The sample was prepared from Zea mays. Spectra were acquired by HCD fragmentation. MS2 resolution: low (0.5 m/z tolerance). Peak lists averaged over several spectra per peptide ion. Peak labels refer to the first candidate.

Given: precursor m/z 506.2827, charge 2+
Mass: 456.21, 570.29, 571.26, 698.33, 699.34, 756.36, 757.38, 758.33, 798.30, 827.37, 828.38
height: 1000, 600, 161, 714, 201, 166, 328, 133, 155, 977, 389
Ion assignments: y4 at 456.21; y5 +N at 570.29; y6 +Q at 698.33; y7 +E at 827.37; y5 isotope at 571.26; y6 isotope at 699.34; y7 isotope at 828.38
Top hit: ALEQNPALR (0.99)
Mods: none | Matched intensity: 84% | Backbone bonds with an ion: 4 of 8